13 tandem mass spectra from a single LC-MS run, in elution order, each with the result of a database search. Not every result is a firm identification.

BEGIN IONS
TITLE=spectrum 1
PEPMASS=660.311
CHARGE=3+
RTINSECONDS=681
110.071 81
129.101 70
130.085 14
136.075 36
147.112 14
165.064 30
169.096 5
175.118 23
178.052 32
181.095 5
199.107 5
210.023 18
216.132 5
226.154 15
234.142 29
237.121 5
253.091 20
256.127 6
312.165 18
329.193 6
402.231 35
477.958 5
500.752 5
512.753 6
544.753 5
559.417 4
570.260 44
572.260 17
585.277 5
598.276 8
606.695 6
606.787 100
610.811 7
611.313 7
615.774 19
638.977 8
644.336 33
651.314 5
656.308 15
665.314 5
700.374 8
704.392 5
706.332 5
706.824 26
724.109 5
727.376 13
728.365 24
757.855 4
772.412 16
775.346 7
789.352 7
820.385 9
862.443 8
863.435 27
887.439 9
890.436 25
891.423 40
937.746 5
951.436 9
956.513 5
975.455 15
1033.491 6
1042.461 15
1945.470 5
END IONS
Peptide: LRN[Deamidated]ANSAYHDSVTM[Oxidation]PASK, probability 55%; LRNAN[Deamidated]SAYHDSVTM[Oxidation]PASK, probability 35%
The site of the modification is ambiguous.
Fragment matches (top candidate): 110.071 is Imm-H; 129.101 is y1-H2O; 891.423 is b8; 136.075 is Imm-Y; 402.231 is y4; 234.142 is y2; 863.435 is a8; 706.824 is b13-H2O 2+; 728.365 is b7; 615.774 is b11 2+; 572.260 is b10 2+; 772.412 is y8-CH4SO; 656.308 is b12-H2O 2+; 130.085 is y1-NH3; 147.112 is y1; 951.436 is y9; 887.439 is y9-CH4SO; 638.977 is parent-CH4SO 3+; 700.374 is a7; 789.352 is b14 2+; 256.127 is internal-PAS; 512.753 is y10-CH4SO 2+; 544.753 is y10 2+; 216.132 is y2-H2O; 665.314 is b12 2+

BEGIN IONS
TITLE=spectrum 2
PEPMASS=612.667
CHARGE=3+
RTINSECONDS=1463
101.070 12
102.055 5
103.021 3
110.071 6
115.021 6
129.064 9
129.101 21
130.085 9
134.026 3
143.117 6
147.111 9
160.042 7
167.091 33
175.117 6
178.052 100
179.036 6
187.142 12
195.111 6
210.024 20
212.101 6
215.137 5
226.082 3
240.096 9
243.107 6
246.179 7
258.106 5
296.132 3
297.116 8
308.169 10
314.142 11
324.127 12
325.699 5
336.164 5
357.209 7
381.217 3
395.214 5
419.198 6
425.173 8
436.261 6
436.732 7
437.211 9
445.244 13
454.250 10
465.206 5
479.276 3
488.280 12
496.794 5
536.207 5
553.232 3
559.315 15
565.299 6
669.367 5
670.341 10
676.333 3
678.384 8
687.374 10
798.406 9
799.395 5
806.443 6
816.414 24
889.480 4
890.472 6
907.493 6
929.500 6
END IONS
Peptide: KIH[Carbamidomethyl]EIQTIEQANQVK, probability 45%; [Carbamidomethyl]-KIHEIQTIEQANQVK, probability 25%; K[Carbamidomethyl]IHEIQTIEQANQVK, probability 5%; other, probability 25%
The site of the modification is ambiguous.
Fragment matches (top candidate): 816.414 is y7; 129.101 is y1-H2O; 559.315 is y5; 445.244 is b7-H2O 2+; 101.070 is Imm-Q; 488.280 is y4; 314.142 is internal-QAN; 454.250 is b7 2+; 670.341 is y6-NH3; 687.374 is y6; 130.085 is y1-NH3; 798.406 is y7-H2O; 437.211 is internal-IH[Carbamidomethyl]E; 147.111 is y1; 678.384 is b5; 246.179 is y2; 357.209 is y3-NH3; 419.198 is internal-IH[Carbamidomethyl]E-H2O; 890.472 is b7-NH3; 929.500 is y8; 907.493 is b7; 565.299 is b4; 806.443 is b6; 436.261 is b3; 110.071 is Imm-H; 395.214 is b6-NH3 2+; 799.395 is y7-NH3; 102.055 is Imm-E; 889.480 is b7-H2O

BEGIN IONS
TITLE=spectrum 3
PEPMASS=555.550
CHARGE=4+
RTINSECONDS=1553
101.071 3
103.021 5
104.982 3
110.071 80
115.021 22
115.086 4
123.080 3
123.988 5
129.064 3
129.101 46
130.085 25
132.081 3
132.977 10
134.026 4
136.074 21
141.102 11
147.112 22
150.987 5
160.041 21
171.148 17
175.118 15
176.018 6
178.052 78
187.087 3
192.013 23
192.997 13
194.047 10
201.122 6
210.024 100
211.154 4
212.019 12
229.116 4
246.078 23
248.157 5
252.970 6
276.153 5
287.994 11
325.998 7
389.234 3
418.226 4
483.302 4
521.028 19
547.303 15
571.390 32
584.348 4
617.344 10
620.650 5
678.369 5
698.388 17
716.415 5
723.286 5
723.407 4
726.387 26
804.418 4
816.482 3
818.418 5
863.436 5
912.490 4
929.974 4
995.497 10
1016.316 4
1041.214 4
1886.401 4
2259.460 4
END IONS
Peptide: RVVQEGGHPASGRPQLMGITK via the M+1 peak, probability 90%
Modifications: none; Calculated monoisotopic mass: 2217.1801 Da
Fragment matches: 110.071 is Imm-H; 129.101 is y1-H2O; 726.387 is b7; 130.085 is y1-NH3; 147.112 is y1; 698.388 is a7; 201.122 is y4-NH3 2+; 863.436 is b8; 248.157 is y2; 678.369 is y13 2+; 483.302 is b4; 101.071 is Imm-Q

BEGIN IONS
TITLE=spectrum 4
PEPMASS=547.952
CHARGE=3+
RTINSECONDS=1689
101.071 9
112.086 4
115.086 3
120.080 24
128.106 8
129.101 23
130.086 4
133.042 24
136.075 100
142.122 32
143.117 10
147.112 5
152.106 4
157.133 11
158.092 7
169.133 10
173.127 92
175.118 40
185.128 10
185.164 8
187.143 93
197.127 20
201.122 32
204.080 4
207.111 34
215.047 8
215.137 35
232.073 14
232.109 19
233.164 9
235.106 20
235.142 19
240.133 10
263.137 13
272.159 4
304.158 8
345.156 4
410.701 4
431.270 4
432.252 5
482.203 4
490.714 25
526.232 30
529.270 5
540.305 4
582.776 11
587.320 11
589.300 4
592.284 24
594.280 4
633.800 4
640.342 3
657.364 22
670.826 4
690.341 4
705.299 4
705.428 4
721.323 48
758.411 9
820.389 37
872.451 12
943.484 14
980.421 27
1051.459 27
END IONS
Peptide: SLVYAYANTPERQK via the M+2 peak, probability 99%
Modifications: none; Calculated monoisotopic mass: 1638.8366 Da
Fragment matches: 136.075 is Imm-Y; 173.127 is a2; 201.122 is b2; 129.101 is y1-H2O; 657.364 is y5; 943.484 is y8; 872.451 is y7; 758.411 is y6; 101.071 is Imm-Q; 147.112 is y1; 431.270 is y3; 130.086 is y1-NH3; 589.300 is y10 2+; 670.826 is y11 2+; 112.086 is Imm-R-NH3; 640.342 is y5-NH3

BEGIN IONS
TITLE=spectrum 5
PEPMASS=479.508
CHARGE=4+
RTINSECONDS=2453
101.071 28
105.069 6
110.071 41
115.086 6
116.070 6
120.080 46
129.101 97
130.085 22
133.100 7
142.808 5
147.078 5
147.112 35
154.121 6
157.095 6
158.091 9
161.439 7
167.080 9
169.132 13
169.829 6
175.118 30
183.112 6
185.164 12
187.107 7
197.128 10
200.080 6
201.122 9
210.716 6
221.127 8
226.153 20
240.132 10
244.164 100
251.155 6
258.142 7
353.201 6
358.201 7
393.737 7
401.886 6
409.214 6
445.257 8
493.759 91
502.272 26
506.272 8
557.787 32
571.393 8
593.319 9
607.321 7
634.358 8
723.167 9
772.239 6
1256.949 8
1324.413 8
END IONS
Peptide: RRGPFTVGDQVQLTDPK via the M+1 peak, probability 90%
Modifications: none; Calculated monoisotopic mass: 1913.0119 Da
Fragment matches: 244.164 is y2; 129.101 is y1-H2O; 493.759 is b9 2+; 120.080 is Imm-F; 147.112 is y1; 557.787 is b10 2+; 101.071 is Imm-Q; 130.085 is y1-NH3; 226.153 is y2-H2O; 240.132 is internal-TVG-H2O; 201.122 is internal-TV; 258.142 is internal-TVG; 607.321 is b11 2+; 358.201 is b6 2+; 353.201 is b3-NH3; 157.095 is internal-VG; 183.112 is internal-TV-H2O

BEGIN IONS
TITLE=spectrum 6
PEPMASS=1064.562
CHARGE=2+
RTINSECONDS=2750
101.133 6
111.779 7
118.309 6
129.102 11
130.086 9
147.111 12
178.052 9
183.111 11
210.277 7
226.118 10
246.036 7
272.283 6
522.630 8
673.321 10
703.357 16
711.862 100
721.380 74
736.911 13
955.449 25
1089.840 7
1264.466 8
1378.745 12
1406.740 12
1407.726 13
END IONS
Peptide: TARNPQTGEPIQIPAGYSVK via the M+1 peak, probability 60%; other, probability 40%
Fragment matches: 721.380 is y7; 955.449 is b9; 147.111 is y1; 1406.740 is b13; 1378.745 is a13; 129.102 is y1-H2O; 226.118 is internal-PAG; 130.086 is y1-NH3

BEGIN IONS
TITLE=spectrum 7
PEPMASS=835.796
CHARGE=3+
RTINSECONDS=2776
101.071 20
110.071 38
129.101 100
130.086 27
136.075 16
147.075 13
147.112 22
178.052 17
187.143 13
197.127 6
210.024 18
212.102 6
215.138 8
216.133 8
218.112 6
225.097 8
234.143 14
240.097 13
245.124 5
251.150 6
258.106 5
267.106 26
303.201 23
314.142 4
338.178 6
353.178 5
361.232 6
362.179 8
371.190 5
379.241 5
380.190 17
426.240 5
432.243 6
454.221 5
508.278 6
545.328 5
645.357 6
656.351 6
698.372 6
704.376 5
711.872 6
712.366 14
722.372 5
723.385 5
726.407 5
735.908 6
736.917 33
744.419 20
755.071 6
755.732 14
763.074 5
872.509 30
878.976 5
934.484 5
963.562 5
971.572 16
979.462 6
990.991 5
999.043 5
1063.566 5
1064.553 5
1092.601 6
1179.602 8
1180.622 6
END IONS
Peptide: KIHEIQTIEQANQVKAQLEGVK via the M+1 peak, probability 99%
Modifications: none; Calculated monoisotopic mass: 2503.3758 Da
Fragment matches: 129.101 is y1-H2O; 110.071 is Imm-H; 872.509 is y8; 130.086 is y1-NH3; 303.201 is y3; 147.112 is y1; 744.419 is y7; 101.071 is Imm-Q; 380.190 is internal-IHE; 971.572 is y9; 362.179 is internal-IHE-H2O; 698.372 is y13-NH3 2+; 432.243 is y4; 1092.601 is b9; 361.232 is b3-H2O; 656.351 is y6-NH3; 508.278 is b4; 755.071 is y20 3+; 371.190 is internal-EIQ; 999.043 is y18 2+; 379.241 is b3; 353.178 is internal-EIQ-H2O; 726.407 is y7-H2O; 963.562 is b8; 1063.566 is y19 2+; 545.328 is y5; 314.142 is internal-QAN

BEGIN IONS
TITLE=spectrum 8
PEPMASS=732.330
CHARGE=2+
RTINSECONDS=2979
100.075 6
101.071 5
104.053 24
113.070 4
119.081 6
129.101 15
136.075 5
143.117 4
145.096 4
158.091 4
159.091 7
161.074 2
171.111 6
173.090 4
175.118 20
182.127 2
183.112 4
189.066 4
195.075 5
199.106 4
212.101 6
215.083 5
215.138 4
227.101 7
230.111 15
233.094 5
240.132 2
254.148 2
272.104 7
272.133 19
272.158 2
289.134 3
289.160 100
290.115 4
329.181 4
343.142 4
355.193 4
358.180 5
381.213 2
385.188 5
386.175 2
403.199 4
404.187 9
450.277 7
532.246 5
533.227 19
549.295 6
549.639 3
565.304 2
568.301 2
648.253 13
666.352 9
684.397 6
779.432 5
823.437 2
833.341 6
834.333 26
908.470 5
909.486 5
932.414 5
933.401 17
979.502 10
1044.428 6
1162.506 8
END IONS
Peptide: LGMTQVWDEN[Deamidated]NR, probability 98%
Modifications: deamidation on N10; Calculated monoisotopic mass: 1462.6511 Da
Fragment matches: 289.160 is y2; 834.333 is y6; 104.053 is Imm-M; 175.118 is y1; 533.227 is y4; 272.133 is y2-NH3; 933.401 is y7; 230.111 is internal-TQ; 648.253 is y5; 404.187 is y3; 1162.506 is y9; 272.104 is internal-GMT-H2O; 159.091 is Imm-W; 171.111 is b2; 212.101 is internal-TQ-H2O; 1044.428 is y8-NH3; 233.094 is internal-MT; 385.188 is b4-H2O; 215.083 is internal-MT-H2O; 101.071 is Imm-Q; 403.199 is b4; 158.091 is y1-NH3; 329.181 is internal-TQV; 143.117 is a2; 290.115 is internal-GMT; 189.066 is internal-GM; 386.175 is y3-H2O; 161.074 is internal-GM-CO

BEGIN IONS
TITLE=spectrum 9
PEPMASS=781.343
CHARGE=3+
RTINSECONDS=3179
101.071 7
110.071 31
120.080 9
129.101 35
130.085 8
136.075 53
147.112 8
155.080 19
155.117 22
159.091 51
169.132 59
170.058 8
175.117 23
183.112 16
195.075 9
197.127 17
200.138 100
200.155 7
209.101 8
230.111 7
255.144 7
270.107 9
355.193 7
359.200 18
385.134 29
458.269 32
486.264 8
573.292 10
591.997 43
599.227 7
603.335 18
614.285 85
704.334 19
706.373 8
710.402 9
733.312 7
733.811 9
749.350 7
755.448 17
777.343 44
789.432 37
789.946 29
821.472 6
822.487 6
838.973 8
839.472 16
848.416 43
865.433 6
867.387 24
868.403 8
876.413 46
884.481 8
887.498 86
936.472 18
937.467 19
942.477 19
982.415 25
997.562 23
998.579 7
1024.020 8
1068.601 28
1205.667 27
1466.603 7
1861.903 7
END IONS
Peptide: RGGEVDYVPGDDVDYMDVSPR via the M+1 peak, probability 90%
Modifications: none; Calculated monoisotopic mass: 2340.0328 Da
Fragment matches: 614.285 is b6; 136.075 is Imm-Y; 876.413 is b8; 777.343 is b7; 848.416 is a8; 458.269 is y4; 385.134 is internal-PGDD; 982.415 is y8; 867.387 is y7; 175.117 is y1; 704.334 is y6; 359.200 is y3; 573.292 is y5; 733.811 is y13 2+ 13C; 270.107 is internal-PGD; 749.350 is a7; 733.312 is y13 2+; 599.227 is internal-PGDDVD; 255.144 is y2-NH3

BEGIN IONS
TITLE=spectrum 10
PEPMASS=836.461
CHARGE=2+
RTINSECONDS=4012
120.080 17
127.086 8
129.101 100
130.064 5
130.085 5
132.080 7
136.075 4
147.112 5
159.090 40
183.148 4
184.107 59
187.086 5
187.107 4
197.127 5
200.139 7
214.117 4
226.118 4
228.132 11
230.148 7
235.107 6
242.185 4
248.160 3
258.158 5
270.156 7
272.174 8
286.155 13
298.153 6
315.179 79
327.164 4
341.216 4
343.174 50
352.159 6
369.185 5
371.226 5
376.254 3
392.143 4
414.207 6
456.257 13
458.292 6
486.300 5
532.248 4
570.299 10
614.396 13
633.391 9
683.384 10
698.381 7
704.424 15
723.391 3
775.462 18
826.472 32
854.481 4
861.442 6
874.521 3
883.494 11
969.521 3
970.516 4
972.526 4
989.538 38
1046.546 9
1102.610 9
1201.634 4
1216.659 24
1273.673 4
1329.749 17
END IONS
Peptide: [Carbamidomethyl]-VWINIYPDRPLTK, probability 70%; other, probability 30%
Fragment matches: 129.101 is a1; 315.179 is a2; 343.174 is b2; 159.090 is Imm-W; 989.538 is y8; 826.472 is y7; 1216.659 is y10; 1329.749 is y11; 614.396 is y5; 456.257 is b3; 228.132 is internal-IN; 683.384 is b5; 570.299 is b4; 1102.610 is y9; 230.148 is y2-H2O; 200.139 is internal-IN-CO; 458.292 is y4; 414.207 is internal-WIN; 130.085 is y1-NH3; 369.185 is internal-PDR; 147.112 is y1; 532.248 is internal-YPDR; 341.216 is internal-INI; 136.075 is Imm-Y; 248.160 is y2

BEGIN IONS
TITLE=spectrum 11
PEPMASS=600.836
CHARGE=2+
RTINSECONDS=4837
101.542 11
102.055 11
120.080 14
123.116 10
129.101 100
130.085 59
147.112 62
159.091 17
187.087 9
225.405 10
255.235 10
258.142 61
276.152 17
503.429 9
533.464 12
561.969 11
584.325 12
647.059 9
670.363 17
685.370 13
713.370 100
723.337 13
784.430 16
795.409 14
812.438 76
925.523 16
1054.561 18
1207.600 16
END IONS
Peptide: [Carbamyl]-WRVVEVLEK, probability 75%; other, probability 25%
Fragment matches: 129.101 is y1-H2O; 713.370 is b5; 812.438 is b6; 147.112 is y1; 258.142 is y2-H2O; 130.085 is y1-NH3; 1054.561 is b8; 276.152 is y2; 159.091 is Imm-W; 925.523 is b7; 795.409 is b6-NH3; 685.370 is a5; 584.325 is b4; 102.055 is Imm-E

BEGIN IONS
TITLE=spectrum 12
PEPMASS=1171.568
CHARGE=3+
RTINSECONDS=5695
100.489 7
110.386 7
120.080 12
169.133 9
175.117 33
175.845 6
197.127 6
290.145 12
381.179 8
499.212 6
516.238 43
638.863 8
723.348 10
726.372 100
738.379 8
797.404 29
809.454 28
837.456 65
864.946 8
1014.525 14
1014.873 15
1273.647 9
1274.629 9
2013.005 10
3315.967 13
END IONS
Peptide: RNPVAEAVPVEEEATEADESLFTDLAPLPEDR via the M+3 peak, probability 90%
Modifications: none; Calculated monoisotopic mass: 3508.6846 Da
Fragment matches: 726.372 is y6; 837.456 is b8; 516.238 is y4; 175.117 is y1; 797.404 is y7; 809.454 is a8; 120.080 is Imm-F; 290.145 is y2; 1273.647 is y11; 1274.629 is b12-NH3; 169.133 is internal-PV-CO; 738.379 is b7; 197.127 is internal-PV; 499.212 is y4-NH3

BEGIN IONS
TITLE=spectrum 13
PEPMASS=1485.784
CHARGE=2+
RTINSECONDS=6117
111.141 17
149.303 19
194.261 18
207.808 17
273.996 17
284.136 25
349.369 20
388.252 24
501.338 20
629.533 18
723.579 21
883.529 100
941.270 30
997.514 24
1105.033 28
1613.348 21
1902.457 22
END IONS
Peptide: VGDTVELSTLLVVDGDAVTSDPWVLAGIK via the M+1 peak, probability 60%; other, probability 40%
Fragment matches: 883.529 is y8; 997.514 is b10-H2O; 388.252 is y4; 501.338 is y5

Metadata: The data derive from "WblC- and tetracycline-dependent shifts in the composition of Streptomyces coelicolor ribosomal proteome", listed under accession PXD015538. The sample was prepared from Streptomyces coelicolor A3(2). The study tests whether the antibiotic-responsive transcription factor WblC (WhiB7) changes the protein composition of ribosomes during tetracycline stress in Streptomyces coelicolor. 70S ribosome fractions from untreated wild type, tetracycline-treated wild type and tetracycline-treated ΔwblC cells were compared by label-free quantitative proteomics. Sample conditions: strain: A3(2); material: 70S ribosome fraction; genotype: wblC deletion mutant; treatment: tetracycline; dose: 0.25 µg/ml; time: 2 h. Protein digestion was performed with trypsin. Tandem mass spectra were obtained on Q Exactive by means of HCD fragmentation.